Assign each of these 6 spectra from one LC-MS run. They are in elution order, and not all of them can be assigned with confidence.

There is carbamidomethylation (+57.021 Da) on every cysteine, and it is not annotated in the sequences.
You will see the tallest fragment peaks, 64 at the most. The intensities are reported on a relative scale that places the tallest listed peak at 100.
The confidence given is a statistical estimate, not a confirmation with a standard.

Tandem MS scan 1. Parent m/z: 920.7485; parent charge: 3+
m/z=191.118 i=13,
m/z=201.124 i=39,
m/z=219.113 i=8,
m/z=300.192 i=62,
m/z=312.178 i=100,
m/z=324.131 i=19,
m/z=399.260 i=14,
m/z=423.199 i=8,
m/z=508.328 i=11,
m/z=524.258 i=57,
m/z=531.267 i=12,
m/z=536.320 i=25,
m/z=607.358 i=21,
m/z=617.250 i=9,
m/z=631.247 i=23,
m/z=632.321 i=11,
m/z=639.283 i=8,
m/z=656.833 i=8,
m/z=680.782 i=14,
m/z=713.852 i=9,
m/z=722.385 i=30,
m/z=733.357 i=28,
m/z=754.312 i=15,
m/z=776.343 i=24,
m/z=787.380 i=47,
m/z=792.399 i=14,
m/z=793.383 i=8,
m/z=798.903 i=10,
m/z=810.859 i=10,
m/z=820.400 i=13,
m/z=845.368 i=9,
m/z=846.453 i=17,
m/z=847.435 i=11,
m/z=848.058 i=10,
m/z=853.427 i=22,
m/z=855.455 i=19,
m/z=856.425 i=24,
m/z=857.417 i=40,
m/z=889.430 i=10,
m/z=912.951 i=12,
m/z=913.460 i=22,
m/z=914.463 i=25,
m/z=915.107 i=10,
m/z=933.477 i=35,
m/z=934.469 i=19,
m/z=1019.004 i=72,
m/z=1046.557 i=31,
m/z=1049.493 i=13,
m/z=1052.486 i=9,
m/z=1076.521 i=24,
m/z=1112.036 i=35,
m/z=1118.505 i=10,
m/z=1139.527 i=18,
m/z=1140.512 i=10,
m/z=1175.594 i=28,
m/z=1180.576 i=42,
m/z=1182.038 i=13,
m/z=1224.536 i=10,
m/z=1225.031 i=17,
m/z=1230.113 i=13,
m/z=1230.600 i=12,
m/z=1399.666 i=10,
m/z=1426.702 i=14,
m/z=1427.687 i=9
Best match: AFYGDMHNMGHVFISYIHDPDHR picked at isotope +1, probability 0.99
Calculated monoisotopic mass: 2758.2169 Da
Labelled peaks:
m/z 312.178: y2
m/z 524.258: y4
m/z 776.343: y6
m/z 631.247: b11++
m/z 1139.527: y9
m/z 1225.031: b21++ iso1
m/z 754.312: b13++
m/z 680.782: b12++
m/z 191.118: a2
m/z 1118.505: b19++
m/z 1224.536: b21++
m/z 810.859: b14++
m/z 889.430: y7
m/z 1399.666: y11
m/z 1052.486: y8
m/z 845.368: b15-H2O++
m/z 219.113: b2
m/z 639.283: y5

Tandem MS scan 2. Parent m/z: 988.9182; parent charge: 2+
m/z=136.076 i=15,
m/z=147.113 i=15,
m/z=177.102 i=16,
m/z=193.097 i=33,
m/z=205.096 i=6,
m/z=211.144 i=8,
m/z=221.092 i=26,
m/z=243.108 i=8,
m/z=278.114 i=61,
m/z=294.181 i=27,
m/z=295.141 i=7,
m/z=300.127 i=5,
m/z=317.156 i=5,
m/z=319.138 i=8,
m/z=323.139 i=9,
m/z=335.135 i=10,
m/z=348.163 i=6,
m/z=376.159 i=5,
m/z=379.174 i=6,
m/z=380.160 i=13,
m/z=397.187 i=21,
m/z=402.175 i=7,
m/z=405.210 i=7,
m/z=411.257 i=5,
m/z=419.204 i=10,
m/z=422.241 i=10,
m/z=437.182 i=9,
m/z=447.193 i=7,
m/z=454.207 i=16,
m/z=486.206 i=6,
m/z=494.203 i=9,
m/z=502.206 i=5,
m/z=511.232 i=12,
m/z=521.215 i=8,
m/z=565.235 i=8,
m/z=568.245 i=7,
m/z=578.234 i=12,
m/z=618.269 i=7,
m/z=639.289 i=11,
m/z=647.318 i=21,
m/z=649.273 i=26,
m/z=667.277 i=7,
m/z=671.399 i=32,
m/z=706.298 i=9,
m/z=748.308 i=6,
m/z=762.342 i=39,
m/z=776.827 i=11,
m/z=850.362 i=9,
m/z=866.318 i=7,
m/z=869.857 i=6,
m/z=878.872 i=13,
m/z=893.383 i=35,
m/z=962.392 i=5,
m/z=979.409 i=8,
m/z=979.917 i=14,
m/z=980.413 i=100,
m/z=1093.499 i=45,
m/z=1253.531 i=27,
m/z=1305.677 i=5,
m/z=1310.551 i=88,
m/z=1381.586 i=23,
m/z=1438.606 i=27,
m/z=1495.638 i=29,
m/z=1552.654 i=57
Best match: GYGFGGGAGCLSMDD(-18.01)GAQFK, probability 0.85
Calculated monoisotopic mass: 1975.8193 Da | Error: +1.3 ppm
Labelled peaks:
m/z 980.413: y9
m/z 1310.551: y12
m/z 278.114: b3
m/z 1552.654: y16
m/z 1093.499: y10
m/z 762.342: y7
m/z 893.383: y8
m/z 193.097: a2
m/z 1495.638: y15
m/z 1438.606: y14
m/z 1253.531: y11
m/z 294.181: y2
m/z 649.273: b8-H2O
m/z 221.092: b2
m/z 1381.586: y13
m/z 647.318: y6
m/z 177.102: int. GF-CO
m/z 147.113: y1
m/z 136.076: imm(Y)
m/z 979.917: p-H2O++
m/z 878.872: y18++
m/z 578.234: b7-H2O
m/z 639.289: a8
m/z 776.827: y16++
m/z 422.241: y3
m/z 850.362: y17++
m/z 706.298: b9-H2O
m/z 521.215: b6-H2O
m/z 979.409: b11-H2O
m/z 319.138: int. GFGG
m/z 243.108: int. GGGA
m/z 866.318: b10-H2O
m/z 667.277: b8
m/z 618.269: y11-H2O++
m/z 447.193: int. LSMD
m/z 405.210: y3-NH3
m/z 205.096: int. GF
m/z 962.392: y9-H2O

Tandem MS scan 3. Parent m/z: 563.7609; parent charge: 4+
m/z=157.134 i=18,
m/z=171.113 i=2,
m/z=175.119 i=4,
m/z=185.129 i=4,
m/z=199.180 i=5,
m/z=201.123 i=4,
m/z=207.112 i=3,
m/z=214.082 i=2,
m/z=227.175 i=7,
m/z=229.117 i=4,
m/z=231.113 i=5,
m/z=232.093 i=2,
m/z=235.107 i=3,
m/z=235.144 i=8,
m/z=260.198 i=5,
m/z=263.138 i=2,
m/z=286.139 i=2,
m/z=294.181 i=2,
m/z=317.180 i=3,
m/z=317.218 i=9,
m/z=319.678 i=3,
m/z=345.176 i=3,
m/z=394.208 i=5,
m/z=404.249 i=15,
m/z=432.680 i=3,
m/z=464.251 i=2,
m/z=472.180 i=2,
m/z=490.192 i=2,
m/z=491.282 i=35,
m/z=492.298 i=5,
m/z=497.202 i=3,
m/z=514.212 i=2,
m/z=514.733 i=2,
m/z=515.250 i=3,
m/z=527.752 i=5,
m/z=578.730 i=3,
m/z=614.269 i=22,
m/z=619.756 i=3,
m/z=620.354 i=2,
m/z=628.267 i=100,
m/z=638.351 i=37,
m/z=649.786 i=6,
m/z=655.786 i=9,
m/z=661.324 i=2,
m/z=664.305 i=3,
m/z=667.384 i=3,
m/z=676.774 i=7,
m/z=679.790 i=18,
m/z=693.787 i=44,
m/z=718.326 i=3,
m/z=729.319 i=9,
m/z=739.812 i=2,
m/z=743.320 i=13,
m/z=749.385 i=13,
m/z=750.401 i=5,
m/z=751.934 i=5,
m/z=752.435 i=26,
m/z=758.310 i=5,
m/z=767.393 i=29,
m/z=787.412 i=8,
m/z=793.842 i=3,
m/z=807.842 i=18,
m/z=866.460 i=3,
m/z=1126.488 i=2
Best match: VYGLNNIQADEMVEFSSGLK + a calcium ion in place of two protons (+37.947 Da) (site open), probability 0.90
Labelled peaks:
m/z 638.351: y6
m/z 491.282: y5
m/z 767.393: y7
m/z 404.249: y4
m/z 749.385: y7-H2O
m/z 317.218: y3
m/z 235.144: a2
m/z 260.198: y2
m/z 866.460: y8
m/z 319.678: y6++
m/z 345.176: int. SSGL
m/z 263.138: b2
m/z 214.082: int. SSG-H2O
m/z 739.812: y13++
m/z 232.093: int. SSG
m/z 1126.488: b10
m/z 661.324: b6

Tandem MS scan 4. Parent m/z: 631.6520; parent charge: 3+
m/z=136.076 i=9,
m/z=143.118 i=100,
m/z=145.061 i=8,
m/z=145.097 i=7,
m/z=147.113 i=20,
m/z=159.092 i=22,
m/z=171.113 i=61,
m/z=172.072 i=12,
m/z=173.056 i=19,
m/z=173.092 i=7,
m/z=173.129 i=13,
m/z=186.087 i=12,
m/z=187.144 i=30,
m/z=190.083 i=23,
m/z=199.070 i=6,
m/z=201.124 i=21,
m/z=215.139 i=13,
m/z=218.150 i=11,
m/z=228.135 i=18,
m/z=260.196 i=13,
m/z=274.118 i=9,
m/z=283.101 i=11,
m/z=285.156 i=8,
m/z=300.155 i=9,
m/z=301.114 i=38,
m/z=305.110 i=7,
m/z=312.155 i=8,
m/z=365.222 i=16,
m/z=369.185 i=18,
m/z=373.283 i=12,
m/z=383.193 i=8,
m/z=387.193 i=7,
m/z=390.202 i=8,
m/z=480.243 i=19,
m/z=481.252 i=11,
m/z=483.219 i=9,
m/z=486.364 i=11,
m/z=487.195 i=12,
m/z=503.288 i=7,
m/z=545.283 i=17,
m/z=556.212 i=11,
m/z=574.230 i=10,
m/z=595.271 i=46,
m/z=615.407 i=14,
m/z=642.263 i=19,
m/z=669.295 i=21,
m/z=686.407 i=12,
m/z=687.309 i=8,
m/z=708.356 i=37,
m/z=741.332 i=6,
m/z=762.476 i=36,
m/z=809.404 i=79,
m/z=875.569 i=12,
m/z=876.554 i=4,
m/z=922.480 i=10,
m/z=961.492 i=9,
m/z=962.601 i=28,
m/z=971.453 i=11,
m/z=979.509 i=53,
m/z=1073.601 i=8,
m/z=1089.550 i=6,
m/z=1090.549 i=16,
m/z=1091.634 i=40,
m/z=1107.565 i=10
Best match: N(+0.98)GQWSIVQGLTIDDFAK, probability 0.90 / NGQ(+0.98)WSIVQGLTIDDFAK, probability 0.05
Positional isomers that this scan does not fully resolve.
Calculated monoisotopic mass: 1891.9316 Da | Error: +1.4 ppm
Labelled peaks, assuming the first:
m/z 143.118: int. GL-CO
m/z 809.404: y7
m/z 171.113: int. GL
m/z 979.509: y9
m/z 595.271: y5
m/z 301.114: b3
m/z 708.356: y6
m/z 187.144: int. LT-CO
m/z 159.092: imm(W)
m/z 669.295: b6-H2O
m/z 201.124: y2-NH3
m/z 147.113: y1
m/z 173.056: b2
m/z 480.243: y4
m/z 228.135: int. VQ
m/z 545.283: y10-H2O++
m/z 1090.549: y10-NH3
m/z 365.222: y3
m/z 215.139: int. LT
m/z 186.087: int. GQ
m/z 487.195: b4
m/z 283.101: b3-H2O
m/z 218.150: y2
m/z 556.212: b5-H2O
m/z 481.252: y9-H2O++
m/z 971.453: b9
m/z 574.230: b5
m/z 1107.565: y10
m/z 922.480: y8
m/z 961.492: y9-H2O
m/z 274.118: int. WS
m/z 285.156: int. VQG
m/z 145.061: a2
m/z 687.309: b6
m/z 1089.550: y10-H2O

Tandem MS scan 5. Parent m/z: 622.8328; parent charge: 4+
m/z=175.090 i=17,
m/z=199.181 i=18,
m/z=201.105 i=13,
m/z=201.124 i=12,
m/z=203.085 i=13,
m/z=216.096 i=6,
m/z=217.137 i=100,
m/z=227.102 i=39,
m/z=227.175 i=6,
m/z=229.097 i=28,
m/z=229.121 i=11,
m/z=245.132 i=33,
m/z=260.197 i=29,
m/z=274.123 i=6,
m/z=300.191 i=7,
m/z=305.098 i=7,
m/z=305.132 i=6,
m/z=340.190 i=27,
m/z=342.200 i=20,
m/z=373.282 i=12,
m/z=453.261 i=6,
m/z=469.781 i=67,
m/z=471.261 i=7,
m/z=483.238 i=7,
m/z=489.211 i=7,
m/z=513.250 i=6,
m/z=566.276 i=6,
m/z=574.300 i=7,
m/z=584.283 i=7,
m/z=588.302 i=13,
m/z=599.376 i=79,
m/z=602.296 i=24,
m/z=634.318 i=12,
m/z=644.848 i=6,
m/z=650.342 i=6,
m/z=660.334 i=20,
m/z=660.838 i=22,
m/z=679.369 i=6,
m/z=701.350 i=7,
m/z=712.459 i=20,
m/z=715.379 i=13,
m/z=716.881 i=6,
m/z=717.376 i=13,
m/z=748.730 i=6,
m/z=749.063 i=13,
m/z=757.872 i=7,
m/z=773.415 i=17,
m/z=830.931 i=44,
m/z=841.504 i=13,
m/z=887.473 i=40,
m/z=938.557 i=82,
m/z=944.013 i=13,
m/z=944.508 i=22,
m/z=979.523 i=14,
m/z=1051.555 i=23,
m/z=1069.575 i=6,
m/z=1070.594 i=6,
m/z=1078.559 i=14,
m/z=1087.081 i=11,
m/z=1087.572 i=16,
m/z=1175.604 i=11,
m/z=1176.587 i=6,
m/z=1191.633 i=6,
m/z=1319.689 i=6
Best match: not identified

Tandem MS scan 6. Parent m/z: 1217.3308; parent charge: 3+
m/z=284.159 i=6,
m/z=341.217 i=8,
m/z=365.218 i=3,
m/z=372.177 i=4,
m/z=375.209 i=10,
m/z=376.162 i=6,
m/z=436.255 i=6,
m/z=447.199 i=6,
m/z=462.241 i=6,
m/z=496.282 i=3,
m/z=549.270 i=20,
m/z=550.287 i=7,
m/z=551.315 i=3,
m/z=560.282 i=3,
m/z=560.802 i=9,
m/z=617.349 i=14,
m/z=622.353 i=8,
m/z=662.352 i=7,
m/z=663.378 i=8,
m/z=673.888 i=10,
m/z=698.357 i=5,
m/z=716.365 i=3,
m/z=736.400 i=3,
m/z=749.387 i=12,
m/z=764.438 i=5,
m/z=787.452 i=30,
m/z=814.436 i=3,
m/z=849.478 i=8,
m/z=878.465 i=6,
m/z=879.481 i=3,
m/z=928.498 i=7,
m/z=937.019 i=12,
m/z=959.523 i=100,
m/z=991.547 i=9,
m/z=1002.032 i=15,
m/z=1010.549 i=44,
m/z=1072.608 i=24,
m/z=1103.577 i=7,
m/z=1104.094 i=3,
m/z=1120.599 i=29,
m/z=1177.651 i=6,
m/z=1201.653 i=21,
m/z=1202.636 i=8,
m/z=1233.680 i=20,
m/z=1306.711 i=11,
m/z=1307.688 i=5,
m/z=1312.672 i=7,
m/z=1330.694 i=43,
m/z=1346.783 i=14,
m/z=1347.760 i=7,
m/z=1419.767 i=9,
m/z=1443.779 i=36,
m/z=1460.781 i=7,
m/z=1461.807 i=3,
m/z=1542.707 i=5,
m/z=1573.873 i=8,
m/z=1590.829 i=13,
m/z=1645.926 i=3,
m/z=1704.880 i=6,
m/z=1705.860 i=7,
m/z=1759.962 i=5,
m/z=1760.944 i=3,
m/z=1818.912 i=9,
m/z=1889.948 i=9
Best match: SVPPGLANLTNLEILNLANNFIEELPLSLSSMPK picked at isotope +1, probability 0.95
Calculated monoisotopic mass: 3647.9484 Da
Labelled peaks:
m/z 959.523: y9
m/z 1330.694: y12
m/z 1443.779: y13
m/z 1072.608: y10
m/z 1201.653: y11
m/z 549.270: y5
m/z 1002.032: y18++
m/z 1590.829: y14
m/z 749.387: y7
m/z 1306.711: b13
m/z 375.209: y3
m/z 1818.912: y16
m/z 1419.767: b14
m/z 1889.948: y17
m/z 849.478: b9
m/z 622.353: b7
m/z 341.217: int. ILN
m/z 662.352: y6
m/z 1312.672: y12-H2O
m/z 1704.880: y15
m/z 284.159: b3
m/z 376.162: int. NNF
m/z 436.255: int. PPGLA
m/z 447.199: int. ANNF
m/z 1177.651: b12
m/z 462.241: y4
m/z 1759.962: b17
m/z 372.177: int. IEE
m/z 365.218: int. PPGL
m/z 736.400: b8
m/z 551.315: b6

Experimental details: The sample was obtained from Psylliodes chrysocephalus. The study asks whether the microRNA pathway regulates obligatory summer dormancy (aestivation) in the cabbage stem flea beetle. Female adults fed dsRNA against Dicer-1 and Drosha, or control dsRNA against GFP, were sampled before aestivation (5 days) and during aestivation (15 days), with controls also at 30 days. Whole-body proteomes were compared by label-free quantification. Recorded for this sample: material: whole body, adult females (pool of 4). Proteolytic enzyme: trypsin. How were the spectra acquired? On Q Exactive, using HCD.